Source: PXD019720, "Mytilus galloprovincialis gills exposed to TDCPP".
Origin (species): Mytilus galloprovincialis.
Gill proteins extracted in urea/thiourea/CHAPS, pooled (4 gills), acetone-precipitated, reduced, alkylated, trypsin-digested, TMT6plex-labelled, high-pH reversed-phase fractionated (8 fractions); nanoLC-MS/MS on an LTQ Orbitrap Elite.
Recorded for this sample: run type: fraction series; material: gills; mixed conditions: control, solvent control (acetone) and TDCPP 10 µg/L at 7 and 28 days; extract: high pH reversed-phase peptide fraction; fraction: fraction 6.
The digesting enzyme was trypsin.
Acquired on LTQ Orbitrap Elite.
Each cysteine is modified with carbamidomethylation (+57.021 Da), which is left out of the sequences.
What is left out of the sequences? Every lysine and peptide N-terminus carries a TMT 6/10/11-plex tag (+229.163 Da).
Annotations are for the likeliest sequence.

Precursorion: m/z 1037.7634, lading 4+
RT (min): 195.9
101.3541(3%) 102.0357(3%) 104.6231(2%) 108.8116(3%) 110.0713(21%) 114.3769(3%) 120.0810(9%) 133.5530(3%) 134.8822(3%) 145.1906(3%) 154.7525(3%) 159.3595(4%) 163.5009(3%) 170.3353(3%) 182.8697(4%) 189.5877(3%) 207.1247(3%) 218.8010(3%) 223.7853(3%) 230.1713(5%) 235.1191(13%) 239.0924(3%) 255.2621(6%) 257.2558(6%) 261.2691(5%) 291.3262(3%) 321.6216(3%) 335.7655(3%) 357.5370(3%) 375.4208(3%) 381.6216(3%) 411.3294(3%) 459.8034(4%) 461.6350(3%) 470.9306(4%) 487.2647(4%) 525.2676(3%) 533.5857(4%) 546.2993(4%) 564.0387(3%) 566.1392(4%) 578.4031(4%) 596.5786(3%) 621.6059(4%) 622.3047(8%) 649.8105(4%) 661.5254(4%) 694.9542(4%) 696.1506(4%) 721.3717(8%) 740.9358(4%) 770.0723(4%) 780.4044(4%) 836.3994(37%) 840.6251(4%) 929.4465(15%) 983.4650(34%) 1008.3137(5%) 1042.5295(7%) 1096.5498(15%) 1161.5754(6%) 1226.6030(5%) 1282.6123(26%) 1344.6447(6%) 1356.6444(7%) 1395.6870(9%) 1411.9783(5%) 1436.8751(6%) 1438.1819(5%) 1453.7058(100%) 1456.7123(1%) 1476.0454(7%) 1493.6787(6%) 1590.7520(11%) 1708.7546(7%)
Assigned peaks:
546.2993	y5
929.4465	y8
1042.5295	y9
1356.6444	y12
1453.7058	y13
1590.7520	y14
622.3047	b3
721.3717	b4
836.3994	b5
983.4650	b6
1096.5498	b7
1282.6123	b9
1395.6870	b10
207.1247	internal-PH-28
235.1191	internal-PH
525.2676	internal-PNAEI
110.0713	immonium H
120.0810	immonium F
230.1713	cleaved tag
Likeliest peptide: DNYVDFIEGLPHANTPEVFGLHPNAEIGYYTQAAR (high, 90%)
Mods: only the fixed ones
Chemical formula: C186[13C]4H276N47[15N]O57
Share of listed intensity explained: 60%
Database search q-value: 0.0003
Protein: Dynein heavy chain, axonemal (MGAL_10B089675, A0A8B6FDU3)
Neutral mass: 4147.024 Da